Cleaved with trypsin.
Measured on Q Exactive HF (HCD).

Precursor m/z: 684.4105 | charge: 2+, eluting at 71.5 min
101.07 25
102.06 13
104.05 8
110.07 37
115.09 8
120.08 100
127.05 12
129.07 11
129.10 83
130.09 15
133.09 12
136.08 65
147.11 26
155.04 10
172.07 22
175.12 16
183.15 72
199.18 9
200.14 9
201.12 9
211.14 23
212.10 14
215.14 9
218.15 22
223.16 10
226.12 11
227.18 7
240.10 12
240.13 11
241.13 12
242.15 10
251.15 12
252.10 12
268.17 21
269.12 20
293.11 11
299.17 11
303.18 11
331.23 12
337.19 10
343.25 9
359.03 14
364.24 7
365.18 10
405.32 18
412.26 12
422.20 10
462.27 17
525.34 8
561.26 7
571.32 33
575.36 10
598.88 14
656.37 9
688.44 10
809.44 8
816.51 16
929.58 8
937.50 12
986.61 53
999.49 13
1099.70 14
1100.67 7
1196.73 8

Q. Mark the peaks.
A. 147.11 y1, 218.15 y2, 331.23 y3, 462.27 y4, 575.36 y5, 688.44 y6, 816.51 y7, 929.58 y8, 986.61 y9, 1099.70 y10, 1196.73 y11, 598.88 y11++, 172.07 b2, 269.12 b3, 129.10 y1-H2O, 130.09 y1-NH3, 200.14 y2-H2O, 201.12 y2-NH3, 155.04 b2-NH3, 252.10 b3-NH3, 365.18 b4-NH3, 422.20 b5-NH3, 241.13 a3, 268.17 internal PLG, 299.17 internal GLQ, 412.26 internal LGLQ, 101.07 immonium Q, 104.05 immonium M

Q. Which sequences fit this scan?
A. GNPLGLQLLMLAK - confident

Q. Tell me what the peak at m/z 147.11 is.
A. m/z 147.11 corresponds to y1, i.e. the last residue (K), charge 1+.

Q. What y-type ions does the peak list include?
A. y1, y2, y3, y4, y5, y6, y7, y8, y9, y10 and y11.